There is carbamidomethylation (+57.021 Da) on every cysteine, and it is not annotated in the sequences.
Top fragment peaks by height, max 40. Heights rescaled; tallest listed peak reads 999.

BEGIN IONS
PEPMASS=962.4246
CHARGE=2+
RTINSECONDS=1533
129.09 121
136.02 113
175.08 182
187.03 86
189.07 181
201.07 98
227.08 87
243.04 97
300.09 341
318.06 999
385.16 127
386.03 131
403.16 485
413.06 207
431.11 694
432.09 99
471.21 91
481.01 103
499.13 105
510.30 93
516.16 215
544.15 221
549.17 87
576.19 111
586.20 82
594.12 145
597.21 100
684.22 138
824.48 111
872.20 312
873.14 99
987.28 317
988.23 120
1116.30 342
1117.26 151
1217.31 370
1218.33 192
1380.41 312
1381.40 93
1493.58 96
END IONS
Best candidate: MGEIIYTEDSTSSGMFR, confident
Modified residues: none
Calculated mass: 1922.8390 Da
Mass error: -2.3 ppm
Bond coverage: 12 of 16
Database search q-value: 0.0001
From protein: SD06626p (Chro, Q8T9D1)
Residues: 446-462
Precursor neutral mass: 1922.835 Da
Order not shown by the fragments: M1-G2, S10-T11, G14-F16
Annotation: y1 at 175.08 | y4 at 510.30 | y5 at 597.21 | y6 at 684.22 | y8 at 872.20 | y9 at 987.28 | y10 at 1116.30 | y11 at 1217.31 | y12 at 1380.41 | y13 at 1493.58 | b2 at 189.07 | b3 at 318.06 | b4 at 431.11 | b5 at 544.15 | b3-H2O at 300.09 | b4-H2O at 413.06 | a4 at 403.16 | a5 at 516.16 | immonium Y at 136.02 | b4 isotope at 432.09 | y8 isotope at 873.14 | y9 isotope at 988.23 | y10 isotope at 1117.26 | y11 isotope at 1218.33 | y12 isotope at 1381.40

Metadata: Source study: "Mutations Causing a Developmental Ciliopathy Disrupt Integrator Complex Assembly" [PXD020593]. The study covers Drosophila melanogaster and Homo sapiens. Sample details: strain: S2. Protease: trypsin. Instrument for these spectra: Orbitrap Fusion. The fragment scans are low resolution (about ±0.5 m/z).